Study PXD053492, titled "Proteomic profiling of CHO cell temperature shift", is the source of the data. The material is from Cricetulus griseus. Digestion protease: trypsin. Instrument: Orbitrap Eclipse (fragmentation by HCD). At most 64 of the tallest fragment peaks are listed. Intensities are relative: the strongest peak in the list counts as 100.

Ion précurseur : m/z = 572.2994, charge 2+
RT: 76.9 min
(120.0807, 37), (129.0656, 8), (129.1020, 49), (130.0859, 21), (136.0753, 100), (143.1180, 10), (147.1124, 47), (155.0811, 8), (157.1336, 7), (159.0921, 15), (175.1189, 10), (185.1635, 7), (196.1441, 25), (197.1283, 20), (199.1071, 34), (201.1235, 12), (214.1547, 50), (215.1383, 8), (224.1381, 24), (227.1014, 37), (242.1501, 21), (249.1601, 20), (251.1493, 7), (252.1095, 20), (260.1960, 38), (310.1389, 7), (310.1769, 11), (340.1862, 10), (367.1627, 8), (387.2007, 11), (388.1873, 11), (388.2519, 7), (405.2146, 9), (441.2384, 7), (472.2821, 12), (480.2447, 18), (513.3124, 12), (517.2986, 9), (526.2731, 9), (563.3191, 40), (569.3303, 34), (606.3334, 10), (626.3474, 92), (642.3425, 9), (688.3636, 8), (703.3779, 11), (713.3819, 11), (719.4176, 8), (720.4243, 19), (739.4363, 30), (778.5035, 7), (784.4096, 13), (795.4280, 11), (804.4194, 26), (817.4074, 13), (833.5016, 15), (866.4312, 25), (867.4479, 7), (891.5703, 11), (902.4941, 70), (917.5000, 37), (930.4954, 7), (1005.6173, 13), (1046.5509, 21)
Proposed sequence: PELTWEQLK, very likely
Modifications: none
Error: -11.3 ppm
Intensity explained: 28%
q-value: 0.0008
Observed mass: 1142.584 Da
Peptide ends: one end was not made by the enzyme
Peaks accounted for: 147.1124 y1 | 260.1960 y2 | 388.2519 y3 | 517.2986 y4 | 703.3779 y5 | 804.4194 y6 | 917.5000 y7 | 1046.5509 y8 | 227.1014 b2 | 340.1862 b3 | 441.2384 b4 | 129.1020 y1-H2O | 130.0859 y1-NH3 | 199.1071 a2 | 159.0921 immonium W